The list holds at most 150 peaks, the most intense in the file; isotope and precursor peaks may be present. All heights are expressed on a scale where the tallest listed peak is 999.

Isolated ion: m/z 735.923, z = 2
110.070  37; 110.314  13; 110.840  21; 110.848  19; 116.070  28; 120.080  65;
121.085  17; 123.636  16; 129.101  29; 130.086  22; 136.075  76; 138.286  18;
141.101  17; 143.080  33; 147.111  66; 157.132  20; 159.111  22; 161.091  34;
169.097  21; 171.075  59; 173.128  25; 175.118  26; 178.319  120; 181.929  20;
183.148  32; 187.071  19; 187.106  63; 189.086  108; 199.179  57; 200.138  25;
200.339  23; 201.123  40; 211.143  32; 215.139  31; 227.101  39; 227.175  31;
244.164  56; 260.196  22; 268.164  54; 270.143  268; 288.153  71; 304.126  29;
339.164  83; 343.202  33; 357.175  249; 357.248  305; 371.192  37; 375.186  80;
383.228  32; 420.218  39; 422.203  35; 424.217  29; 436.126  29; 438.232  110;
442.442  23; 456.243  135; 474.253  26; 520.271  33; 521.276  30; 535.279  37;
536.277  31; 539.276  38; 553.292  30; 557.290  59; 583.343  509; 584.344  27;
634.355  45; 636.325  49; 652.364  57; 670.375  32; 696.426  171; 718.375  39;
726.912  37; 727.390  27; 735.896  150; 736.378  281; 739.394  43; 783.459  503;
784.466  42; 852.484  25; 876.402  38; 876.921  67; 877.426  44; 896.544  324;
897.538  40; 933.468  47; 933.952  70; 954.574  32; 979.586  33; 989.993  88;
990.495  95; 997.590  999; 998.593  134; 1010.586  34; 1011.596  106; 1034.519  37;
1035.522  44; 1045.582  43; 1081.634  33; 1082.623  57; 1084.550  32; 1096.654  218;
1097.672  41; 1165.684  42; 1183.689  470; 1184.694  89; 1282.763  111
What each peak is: 147.11 y(1) +K; 260.20 y(2) +L; 357.25 y(3) +P; 583.34 y(5) +PE; 696.43 y(6) +L; 783.46 y(7) +S; 896.54 y(8) +L; 997.59 y(9) +T; 1096.65 y(10) +V; 1183.69 y(11) +S; 1282.76 y(12) +V; 189.09 b(2) +ST; 288.15 b(3) +V; 375.19 b(4) +S; 474.25 b(5) +V; 129.10 y(1)-H2O; 130.09 y(1)-NH3; 383.23 y(7)-H2O++; 979.59 y(9)-H2O; 1165.68 y(11)-H2O; 171.08 b(2)-H2O; 270.14 b(3)-H2O; 357.18 b(4)-H2O; 456.24 b(5)-H2O; 557.29 b(6)-H2O; 670.38 b(7)-H2O; 161.09 a(2); 726.91 prec-H2O++; 159.11 VS-CO internal; 169.10 VS-H2O internal; 173.13 TV-CO internal; 183.15 LP-CO internal; 187.11 VS internal; 201.12 TV internal; 211.14 LP internal; 215.14 TL internal; 227.10 PE internal; 584.34 y(5) M+1; 784.47 y(7) M+1; 998.59 y(9) M+1; 1184.69 y(11) M+1
ID: STVSVTLSLPEPLK [99%]
Molecular formula: C66H115N15O22
Theoretical neutral mass: 1469.8341 Da
Share of listed intensity explained: 64%
Cleavages seen: 11 of 13
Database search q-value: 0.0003
From protein: Uncharacterized protein (FGENESH: predicted gene_3.506, A0A0K3C8W4)
Residues: 261-274
Neutral mass: 1469.831 Da
Order not fixed by the main ion series: S1-T2, P10-E11

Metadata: The study covers Yarrowia lipolytica and Rhodotorula toruloides. Recorded for this sample: strain: IFO0880; material: cells; method: label-free data-dependent acquisition, Orbitrap Fusion Lumos. Peptides were produced with trypsin as the protease. The experiment used HCD for fragmentation.